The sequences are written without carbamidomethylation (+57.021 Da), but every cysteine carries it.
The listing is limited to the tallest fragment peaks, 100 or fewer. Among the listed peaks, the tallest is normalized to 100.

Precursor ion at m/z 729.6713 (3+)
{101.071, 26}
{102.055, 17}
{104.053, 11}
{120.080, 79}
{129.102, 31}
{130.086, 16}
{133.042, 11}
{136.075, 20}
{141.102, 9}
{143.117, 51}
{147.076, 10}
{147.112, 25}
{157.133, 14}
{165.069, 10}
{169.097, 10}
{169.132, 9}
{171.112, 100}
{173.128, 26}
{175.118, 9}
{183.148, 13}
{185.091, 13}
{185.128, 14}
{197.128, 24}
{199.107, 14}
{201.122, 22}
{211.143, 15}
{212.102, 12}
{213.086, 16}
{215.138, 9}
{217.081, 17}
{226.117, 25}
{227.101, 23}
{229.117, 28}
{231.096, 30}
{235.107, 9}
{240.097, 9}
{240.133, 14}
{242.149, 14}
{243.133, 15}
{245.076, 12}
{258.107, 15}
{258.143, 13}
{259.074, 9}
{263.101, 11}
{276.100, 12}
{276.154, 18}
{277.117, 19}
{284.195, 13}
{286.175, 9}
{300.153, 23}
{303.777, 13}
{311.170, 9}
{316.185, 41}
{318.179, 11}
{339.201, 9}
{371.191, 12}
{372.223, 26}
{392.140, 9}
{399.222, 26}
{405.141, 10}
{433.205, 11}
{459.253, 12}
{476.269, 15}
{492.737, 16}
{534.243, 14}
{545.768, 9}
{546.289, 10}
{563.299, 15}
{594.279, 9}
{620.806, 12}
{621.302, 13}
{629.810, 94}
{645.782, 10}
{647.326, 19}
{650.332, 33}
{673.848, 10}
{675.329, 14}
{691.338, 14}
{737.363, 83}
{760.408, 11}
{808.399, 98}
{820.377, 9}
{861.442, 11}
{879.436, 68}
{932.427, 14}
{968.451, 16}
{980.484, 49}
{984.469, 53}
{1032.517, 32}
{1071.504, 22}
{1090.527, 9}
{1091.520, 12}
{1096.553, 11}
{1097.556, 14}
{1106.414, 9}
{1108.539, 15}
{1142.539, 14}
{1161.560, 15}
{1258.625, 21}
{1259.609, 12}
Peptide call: VALDFEQEM[Oxidation]QTAASSSSLEK, 99%
Modifications: oxidation on M9
Theoretical neutral mass: 2186.0049 Da
Share of listed intensity explained: 44%
Cleavages seen: 16 of 19
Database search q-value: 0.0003
Cleavage: one end was not made by the enzyme
Order not fixed by the main ion series: V1-A2, Q7-E8, S17-L18
Peak identities:
147.112 y1
276.154 y2
476.269 y4
563.299 y5
650.332 y6
737.363 y7
808.399 y8
879.436 y9
980.484 y10
1108.539 y11
171.112 b2
284.195 b3
399.222 b4
546.289 b5
675.329 b6
932.427 b8
129.102 y1-H2O
130.086 y1-NH3
258.143 y2-H2O
1090.527 y11-H2O
1091.520 y11-NH3
545.768 y11-H2O++
143.117 a2
300.153 int. ALD
392.140 int. DFE
405.141 int. QEM[Oxidation]
101.071 imm(Q)
102.055 imm(E)
104.053 imm(M)
120.080 imm(F)

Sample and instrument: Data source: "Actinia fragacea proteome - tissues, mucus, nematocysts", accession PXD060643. Sample from Actinia fragacea. Experimental condition: extract: SDT buffer protein extract, trypsin digest. The protease here was trypsin. Data were collected with HCD fragmentation on Q Exactive HF.